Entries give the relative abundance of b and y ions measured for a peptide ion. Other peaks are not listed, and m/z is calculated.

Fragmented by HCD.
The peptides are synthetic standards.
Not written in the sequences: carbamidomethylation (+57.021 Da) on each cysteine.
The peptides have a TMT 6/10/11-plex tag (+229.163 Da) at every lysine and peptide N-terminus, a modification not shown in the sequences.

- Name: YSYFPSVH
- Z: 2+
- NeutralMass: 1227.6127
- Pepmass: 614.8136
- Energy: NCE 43
156.077, 100 y1
255.145, 5 y2
342.177, 2 y3
393.234, 20 b1
439.230, 2 y4
480.266, 47 b2
643.329, 57 b3
790.397, 36 b4
887.450, 2 b5
974.482, 3 b6
$$$$

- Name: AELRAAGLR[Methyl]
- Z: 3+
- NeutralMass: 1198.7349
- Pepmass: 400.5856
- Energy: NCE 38
189.135, 89 y1
301.207, 42 b1
302.219, 8 y2
329.211, 7 y6^2
350.221, 19 b4^2
359.240, 36 y3
385.753, 88 y7^2
421.258, 4 b6^2
430.250, 100 b2
449.769, 31 b7^2
450.275, 22 y8^2
501.314, 77 y5
506.311, 6 b8^2
543.334, 22 b3
657.415, 3 y6
898.531, 2 b7
$$$$

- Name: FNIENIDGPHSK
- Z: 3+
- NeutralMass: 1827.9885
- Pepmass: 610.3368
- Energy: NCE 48
300.687, 18 y3^2
376.276, 35 y1
377.239, 31 b1
377.724, 3 y5^2
463.308, 100 y2
491.282, 91 b2
600.367, 20 y3
604.366, 31 b3
697.419, 4 y4
733.408, 30 b4
754.441, 7 y5
847.451, 19 b5
869.468, 2 y6
960.535, 1 b6
1075.562, 4 b7
1132.584, 2 b8
$$$$

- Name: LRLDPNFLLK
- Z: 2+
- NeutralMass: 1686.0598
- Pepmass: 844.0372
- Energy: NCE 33
343.254, 3 b1
376.276, 29 y1
489.360, 10 y2
499.355, 5 b2
543.319, 2 b7^2
599.861, 3 b8^2
602.444, 5 y3
612.439, 1 b3
727.466, 100 b4
749.512, 2 y4
938.562, 1 b6
960.608, 67 y6
1075.635, 2 y7
1085.630, 1 b7
1188.719, 2 y8
1198.715, 2 b8
1311.799, 4 b9
$$$$